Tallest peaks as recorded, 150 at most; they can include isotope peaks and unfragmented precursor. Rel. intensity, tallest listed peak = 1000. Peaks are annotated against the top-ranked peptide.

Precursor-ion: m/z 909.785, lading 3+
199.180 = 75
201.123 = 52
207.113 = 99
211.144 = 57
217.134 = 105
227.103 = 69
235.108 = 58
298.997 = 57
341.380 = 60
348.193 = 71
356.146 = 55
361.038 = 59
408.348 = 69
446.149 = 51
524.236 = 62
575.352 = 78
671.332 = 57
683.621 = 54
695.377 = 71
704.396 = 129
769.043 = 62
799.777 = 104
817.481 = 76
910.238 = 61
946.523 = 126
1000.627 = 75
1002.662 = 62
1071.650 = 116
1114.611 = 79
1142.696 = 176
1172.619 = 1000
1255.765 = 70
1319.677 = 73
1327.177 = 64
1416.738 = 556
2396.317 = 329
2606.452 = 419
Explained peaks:
  575.352 y5
  704.396 y6
  817.481 y7
  946.523 y8
  1172.619 y10
  1319.677 y11
  1416.738 y12
  235.108 b2
  348.193 b3
  207.113 a2
  201.123 int. TV
  211.144 int. IP
  227.103 int. PE
  356.146 int. PEE
Peptide matches:
#1 SFLYDTNDLEIPFPEELESTVLR: 90%
Modifications: none
Elemental formula: C124H187N27O42
Theoretical neutral mass: 2726.3327 Da
Explained intensity: 52%
Bonds covered: 9 of 22
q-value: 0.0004
Species: Saccharomyces cerevisiae
Observed mass: 2726.333 Da
Order not shown by the fragments: S1-F2, Y4-I11, P14-E15, S19-R23

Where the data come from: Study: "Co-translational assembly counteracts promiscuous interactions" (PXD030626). Sample origin: Saccharomyces cerevisiae. Recorded for this sample: material: affinity pull-down eluate. Digestion was done with trypsin. Instrument = Orbitrap Fusion Lumos. Fragments with a clear isotope pattern were recalculated as singly charged ions.